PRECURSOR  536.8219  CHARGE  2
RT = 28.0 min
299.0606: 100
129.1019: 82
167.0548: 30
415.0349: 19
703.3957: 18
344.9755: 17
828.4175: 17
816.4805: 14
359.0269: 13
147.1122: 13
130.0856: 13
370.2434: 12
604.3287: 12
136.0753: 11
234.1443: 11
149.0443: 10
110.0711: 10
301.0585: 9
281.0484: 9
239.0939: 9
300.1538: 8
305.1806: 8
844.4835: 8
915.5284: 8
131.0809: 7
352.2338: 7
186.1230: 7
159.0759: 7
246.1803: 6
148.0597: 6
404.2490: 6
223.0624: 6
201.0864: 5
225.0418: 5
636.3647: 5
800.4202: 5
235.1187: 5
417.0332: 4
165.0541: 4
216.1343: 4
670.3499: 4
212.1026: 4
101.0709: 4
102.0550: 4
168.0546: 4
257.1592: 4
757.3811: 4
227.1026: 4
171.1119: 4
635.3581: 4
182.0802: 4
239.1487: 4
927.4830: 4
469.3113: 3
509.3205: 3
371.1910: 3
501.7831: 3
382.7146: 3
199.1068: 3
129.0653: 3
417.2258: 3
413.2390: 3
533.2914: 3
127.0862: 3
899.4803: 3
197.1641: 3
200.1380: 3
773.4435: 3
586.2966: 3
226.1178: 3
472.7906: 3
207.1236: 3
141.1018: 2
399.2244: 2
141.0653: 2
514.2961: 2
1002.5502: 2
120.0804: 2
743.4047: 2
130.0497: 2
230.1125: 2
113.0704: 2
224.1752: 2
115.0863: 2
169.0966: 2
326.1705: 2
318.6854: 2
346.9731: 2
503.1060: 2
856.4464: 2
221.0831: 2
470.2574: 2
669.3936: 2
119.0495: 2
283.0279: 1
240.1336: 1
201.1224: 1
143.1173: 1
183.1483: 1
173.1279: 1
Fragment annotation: 101.0709 [a2]; 102.0550 [imm E]; 129.0653 [b2]; 129.1019 [y1-H2O]; 130.0856 [y1-NH3]; 147.1122 [y1]; 216.1343 [y2-H2O]; 234.1443 [y2]; 239.1487 [b3-H2O]; 240.1336 [b3-NH3]; 257.1592 [b3]; 300.1538 [internal VAE]; 305.1806 [y3]; 352.2338 [b4-H2O]; 370.2434 [b4]; 371.1910 [internal AEVA]; 399.2244 [internal VAEV]; 404.2490 [y4]; 413.2390 [internal LVAE]; 469.3113 [b5]; 472.7906 [y9^2+]; 533.2914 [y5]; 604.3287 [y6]; 669.3936 [b7]; 703.3957 [y7]; 816.4805 [y8]
Match: GAKLVAEVASK (confidence 99%)
Theoretical neutral mass: 1071.6288 Da; Backbone bonds with an ion: 9 of 10; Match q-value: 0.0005; Source protein: Chaperonin GroEL (groEL, P28598); Peptide ends: one end was not made by the enzyme; Stretches of unproven order: G1-A2

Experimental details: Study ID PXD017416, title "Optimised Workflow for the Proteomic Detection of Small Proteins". Species: Bacillus subtilis subsp. subtilis str. 168. Recorded for this sample: strain: 168 trp+; material: cells (intracellular proteins); extract: Lys-C digest; method: Q Exactive, HCD. Ions fragmented via HCD.